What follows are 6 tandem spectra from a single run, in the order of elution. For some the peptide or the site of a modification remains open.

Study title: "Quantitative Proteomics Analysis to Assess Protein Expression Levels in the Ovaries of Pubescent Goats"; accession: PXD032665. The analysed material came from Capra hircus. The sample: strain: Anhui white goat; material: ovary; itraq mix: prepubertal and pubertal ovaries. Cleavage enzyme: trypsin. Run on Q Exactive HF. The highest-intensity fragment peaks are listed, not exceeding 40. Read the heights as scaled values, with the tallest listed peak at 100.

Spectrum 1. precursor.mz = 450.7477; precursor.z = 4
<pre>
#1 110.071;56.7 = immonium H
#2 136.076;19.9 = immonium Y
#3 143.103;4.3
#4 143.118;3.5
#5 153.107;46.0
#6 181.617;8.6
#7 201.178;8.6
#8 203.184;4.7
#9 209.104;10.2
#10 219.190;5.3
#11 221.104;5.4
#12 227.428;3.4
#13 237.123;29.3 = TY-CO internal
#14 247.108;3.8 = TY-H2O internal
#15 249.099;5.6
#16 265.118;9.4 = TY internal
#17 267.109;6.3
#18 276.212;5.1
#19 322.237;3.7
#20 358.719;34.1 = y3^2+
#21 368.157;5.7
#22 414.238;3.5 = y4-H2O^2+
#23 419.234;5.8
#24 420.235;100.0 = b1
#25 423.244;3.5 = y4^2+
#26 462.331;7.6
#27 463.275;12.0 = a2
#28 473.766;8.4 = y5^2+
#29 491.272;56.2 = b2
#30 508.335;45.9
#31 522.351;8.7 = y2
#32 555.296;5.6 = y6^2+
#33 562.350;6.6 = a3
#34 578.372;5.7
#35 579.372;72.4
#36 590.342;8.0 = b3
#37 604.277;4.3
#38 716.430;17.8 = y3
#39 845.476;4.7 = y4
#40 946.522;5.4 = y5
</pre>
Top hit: [iTRAQ8plex]-DAVTYTEH[Carbamidomethyl]AK[iTRAQ8plex]
Estimated confidence: 55%

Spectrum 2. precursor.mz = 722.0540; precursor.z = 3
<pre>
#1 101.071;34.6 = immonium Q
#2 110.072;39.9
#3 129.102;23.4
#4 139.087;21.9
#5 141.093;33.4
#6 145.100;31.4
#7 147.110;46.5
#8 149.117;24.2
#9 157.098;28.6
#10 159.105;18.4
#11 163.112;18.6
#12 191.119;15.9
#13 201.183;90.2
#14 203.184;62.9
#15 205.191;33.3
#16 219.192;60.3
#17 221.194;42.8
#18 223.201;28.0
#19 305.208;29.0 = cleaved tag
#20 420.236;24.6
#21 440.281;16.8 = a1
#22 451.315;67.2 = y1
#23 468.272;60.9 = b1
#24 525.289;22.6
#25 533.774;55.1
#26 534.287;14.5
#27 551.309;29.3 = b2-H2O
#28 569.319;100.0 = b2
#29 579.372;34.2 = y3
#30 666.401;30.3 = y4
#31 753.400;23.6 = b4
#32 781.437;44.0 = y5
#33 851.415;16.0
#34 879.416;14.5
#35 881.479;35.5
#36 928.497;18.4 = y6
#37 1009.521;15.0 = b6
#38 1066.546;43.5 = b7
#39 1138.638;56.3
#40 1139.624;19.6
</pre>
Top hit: [iTRAQ8plex]-YTPSQQGVAFN[Deamidated]SGAK[iTRAQ8plex]
Estimated confidence: 99%
PTMs: an iTRAQ 8-plex tag on the N-terminus, deamidation on N11 and an iTRAQ 8-plex tag on K15 | Molecular formula: C82[13C]14H150N24[15N]2O30 | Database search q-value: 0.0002

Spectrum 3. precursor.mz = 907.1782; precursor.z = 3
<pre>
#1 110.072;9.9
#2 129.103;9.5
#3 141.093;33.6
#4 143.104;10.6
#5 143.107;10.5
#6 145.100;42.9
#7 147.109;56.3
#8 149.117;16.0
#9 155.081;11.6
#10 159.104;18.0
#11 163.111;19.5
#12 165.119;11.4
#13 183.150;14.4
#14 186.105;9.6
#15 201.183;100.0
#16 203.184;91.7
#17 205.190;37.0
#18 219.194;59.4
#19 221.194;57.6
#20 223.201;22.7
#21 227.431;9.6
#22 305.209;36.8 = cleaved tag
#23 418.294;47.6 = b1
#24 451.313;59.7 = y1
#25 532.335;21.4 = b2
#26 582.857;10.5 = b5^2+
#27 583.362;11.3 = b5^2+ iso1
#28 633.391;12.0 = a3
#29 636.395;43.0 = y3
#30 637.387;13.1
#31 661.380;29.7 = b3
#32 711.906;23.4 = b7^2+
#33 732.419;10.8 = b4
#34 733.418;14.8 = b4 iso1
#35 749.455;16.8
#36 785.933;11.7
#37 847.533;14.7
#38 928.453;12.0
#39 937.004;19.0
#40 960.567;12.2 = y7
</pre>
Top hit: [iTRAQ8plex]-LNEAK[iTRAQ8plex]EEFTSGGPLGQK[iTRAQ8plex] picked at isotope +2
Estimated confidence: 99%
PTMs: an iTRAQ 8-plex tag on the N-terminus, an iTRAQ 8-plex tag on K5 and an iTRAQ 8-plex tag on K17 | Molecular formula: C99[13C]21H197N30[15N]3O37 | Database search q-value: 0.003 | Protein: Platelet-activating factor acetylhydrolase IB subunit alpha (PAFAH1B1, A0A452FXN5)

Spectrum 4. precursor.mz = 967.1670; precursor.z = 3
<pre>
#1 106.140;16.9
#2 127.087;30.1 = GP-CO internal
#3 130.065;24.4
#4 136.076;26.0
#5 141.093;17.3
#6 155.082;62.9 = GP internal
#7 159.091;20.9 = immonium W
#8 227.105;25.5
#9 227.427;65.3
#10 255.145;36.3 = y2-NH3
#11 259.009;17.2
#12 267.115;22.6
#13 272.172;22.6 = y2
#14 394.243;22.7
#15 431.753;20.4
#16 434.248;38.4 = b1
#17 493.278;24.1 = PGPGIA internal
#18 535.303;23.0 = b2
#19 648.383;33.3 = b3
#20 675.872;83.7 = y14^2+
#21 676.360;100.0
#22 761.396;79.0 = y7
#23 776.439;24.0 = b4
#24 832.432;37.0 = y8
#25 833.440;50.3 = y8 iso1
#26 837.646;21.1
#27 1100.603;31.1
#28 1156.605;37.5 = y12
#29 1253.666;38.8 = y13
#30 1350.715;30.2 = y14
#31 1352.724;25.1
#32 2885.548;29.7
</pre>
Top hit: [iTRAQ8plex]-ETIQGTGSWGPEPPGPGIAPAFSSPR picked at isotope +2
Estimated confidence: 90%
PTMs: an iTRAQ 8-plex tag on the N-terminus | Molecular formula: C123[13C]7H197N34[15N]O40 | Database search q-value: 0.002

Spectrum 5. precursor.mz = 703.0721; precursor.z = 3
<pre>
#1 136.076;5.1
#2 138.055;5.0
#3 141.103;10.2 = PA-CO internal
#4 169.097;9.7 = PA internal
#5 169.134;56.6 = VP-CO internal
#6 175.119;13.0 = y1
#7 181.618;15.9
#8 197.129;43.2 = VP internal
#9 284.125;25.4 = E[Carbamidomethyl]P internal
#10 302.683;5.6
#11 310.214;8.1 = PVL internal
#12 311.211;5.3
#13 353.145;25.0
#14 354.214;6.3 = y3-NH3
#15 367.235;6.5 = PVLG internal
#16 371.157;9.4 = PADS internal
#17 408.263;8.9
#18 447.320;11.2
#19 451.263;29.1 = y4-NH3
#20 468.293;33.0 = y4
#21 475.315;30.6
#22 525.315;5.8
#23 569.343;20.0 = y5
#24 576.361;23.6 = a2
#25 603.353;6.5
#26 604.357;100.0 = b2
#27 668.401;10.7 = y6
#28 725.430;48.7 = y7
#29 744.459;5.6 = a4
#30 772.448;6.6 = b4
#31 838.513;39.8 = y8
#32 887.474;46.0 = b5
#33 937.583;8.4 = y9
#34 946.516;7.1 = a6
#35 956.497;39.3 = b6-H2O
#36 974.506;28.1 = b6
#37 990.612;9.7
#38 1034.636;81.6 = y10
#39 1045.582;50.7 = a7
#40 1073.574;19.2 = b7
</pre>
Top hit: [iTRAQ8plex]-IE[Carbamidomethyl]PADSVPVLGVTPPVR
Estimated confidence: 50%

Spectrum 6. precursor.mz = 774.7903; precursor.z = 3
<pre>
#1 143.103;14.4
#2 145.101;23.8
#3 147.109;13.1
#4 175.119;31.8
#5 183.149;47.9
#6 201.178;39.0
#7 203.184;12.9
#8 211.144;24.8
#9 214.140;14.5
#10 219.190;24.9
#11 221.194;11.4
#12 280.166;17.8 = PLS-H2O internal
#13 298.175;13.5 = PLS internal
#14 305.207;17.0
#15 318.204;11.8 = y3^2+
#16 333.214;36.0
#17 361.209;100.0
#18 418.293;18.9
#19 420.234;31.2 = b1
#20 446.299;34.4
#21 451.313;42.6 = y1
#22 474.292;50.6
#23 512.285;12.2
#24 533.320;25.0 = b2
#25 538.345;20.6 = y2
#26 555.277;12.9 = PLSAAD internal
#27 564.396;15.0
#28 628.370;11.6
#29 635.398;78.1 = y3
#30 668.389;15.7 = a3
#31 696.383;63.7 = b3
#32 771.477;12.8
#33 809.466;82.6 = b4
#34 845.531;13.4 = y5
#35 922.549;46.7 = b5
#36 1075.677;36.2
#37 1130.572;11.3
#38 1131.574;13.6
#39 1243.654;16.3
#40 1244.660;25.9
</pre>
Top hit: [iTRAQ8plex]-DLYLIPLSAADPIPSK[iTRAQ8plex] picked at isotope +1
Estimated confidence: 99%
PTMs: an iTRAQ 8-plex tag on the N-terminus and an iTRAQ 8-plex tag on K16 | Molecular formula: C94[13C]14H177N23[15N]2O30 | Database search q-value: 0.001